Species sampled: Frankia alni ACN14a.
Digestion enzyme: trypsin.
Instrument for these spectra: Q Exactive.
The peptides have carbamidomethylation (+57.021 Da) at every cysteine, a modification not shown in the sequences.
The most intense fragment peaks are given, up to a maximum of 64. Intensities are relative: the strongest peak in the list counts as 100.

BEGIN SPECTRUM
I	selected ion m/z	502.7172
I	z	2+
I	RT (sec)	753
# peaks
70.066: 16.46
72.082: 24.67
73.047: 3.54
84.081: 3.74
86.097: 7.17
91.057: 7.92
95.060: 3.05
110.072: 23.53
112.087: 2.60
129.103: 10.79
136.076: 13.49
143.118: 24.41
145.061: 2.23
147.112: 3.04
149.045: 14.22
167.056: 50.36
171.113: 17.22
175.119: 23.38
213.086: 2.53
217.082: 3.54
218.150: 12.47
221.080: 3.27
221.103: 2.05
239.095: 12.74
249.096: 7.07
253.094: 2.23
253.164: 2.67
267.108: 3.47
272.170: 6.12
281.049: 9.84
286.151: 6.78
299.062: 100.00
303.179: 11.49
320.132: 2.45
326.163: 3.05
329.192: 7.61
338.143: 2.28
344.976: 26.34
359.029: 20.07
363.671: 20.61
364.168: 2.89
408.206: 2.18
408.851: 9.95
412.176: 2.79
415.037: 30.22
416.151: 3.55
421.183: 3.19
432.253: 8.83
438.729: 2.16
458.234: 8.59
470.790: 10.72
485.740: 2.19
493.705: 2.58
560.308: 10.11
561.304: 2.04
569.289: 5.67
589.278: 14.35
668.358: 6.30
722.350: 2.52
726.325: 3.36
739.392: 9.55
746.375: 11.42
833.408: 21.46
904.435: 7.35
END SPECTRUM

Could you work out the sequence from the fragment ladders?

Taking the precursor at m/z 502.7172 with its charge of 2+, we get a neutral mass of 1003.420 Da.

y ions: C-terminus first, starting mass water plus a proton (19.018):
y1 175.119: +156.101 = R
y2 272.170: +97.051 = P
y3 329.192: +57.022 = G
y4 458.234: +129.042 = E
y5 589.278: +131.044 = M
y6 726.325: +137.047 = H
Remaining mass between the last y ion and MH+: 278.10 = possibly D + Y, or F + M (order not shown)

Reading, N- to C-terminus: [278.10 Da]HMEGPR (unresolved stretches are given as masses).

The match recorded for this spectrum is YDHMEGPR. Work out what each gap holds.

278.10 Da is YD, whose residues add up to 278.090.
Calculated mass 1003.418 Da; observed 1003.420 Da.

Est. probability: 99%
Identified fragments: Imm-H at 110.072 | y1 at 175.119 | y6^2+ at 363.671 | Imm-P at 70.066 | y5 at 589.278 | Imm-Y at 136.076 | y4 at 458.234 | y3 at 329.192 | y2 at 272.170 | b3 at 416.151 | y6 at 726.325 | y7^2+ at 421.183 | y7-18^2+ at 412.176 | Imm-R-17 at 112.087 | precursor-18^2+ at 493.705
Another precursor seems to contribute: EHAVAWHR/2 at m/z 503.25, with b2 at 267.108 | b3 at 338.143 | y4 at 569.289 | y5 at 668.358 | y6 at 739.392